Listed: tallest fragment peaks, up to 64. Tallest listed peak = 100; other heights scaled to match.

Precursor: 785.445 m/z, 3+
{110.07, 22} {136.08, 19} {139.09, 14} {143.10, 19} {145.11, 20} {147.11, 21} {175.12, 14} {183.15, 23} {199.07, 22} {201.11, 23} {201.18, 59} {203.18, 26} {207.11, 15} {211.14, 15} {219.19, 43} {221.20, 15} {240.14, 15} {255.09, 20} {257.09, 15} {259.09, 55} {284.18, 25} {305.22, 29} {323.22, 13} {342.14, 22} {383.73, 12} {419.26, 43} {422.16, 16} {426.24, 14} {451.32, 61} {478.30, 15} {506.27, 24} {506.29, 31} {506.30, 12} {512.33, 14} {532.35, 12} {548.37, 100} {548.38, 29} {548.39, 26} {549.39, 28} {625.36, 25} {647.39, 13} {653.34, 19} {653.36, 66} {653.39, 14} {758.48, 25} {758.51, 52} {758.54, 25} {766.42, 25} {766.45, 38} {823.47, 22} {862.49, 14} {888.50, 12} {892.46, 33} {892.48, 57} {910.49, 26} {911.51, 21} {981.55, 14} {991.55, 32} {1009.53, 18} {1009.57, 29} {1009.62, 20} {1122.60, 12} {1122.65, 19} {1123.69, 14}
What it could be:
1. (+304.21)-NSFIGSVLSGGGSEPLPK(+304.21) (99%)
Modified residues: an iTRAQ 8-plex tag on the N-terminus and an iTRAQ 8-plex tag on K18; Monoisotopic mass: 2353.3103 Da; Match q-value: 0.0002; Precursor neutral mass: 2353.313 Da; Order not shown by the fragments: S9-E14, P15-L16
Fragment assignments:
| m/z | ion |
|---|---|
| 451.32 | y1 |
| 548.38 | y2 |
| 758.51 | y4 |
| 419.26 | b1 |
| 506.29 | b2 |
| 653.36 | b3 |
| 766.45 | b4 |
| 823.47 | b5 |
| 910.49 | b6 |
| 1009.57 | b7 |
| 1122.65 | b8 |
| 892.48 | b6-H2O |
| 991.55 | b7-H2O |
| 478.30 | a2 |
| 625.36 | a3 |
| 305.22 | intact tag |

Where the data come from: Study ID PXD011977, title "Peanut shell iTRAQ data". Organism of origin: Arachis hypogaea. The digesting enzyme was trypsin. MS/MS acquired on TripleTOF 5600.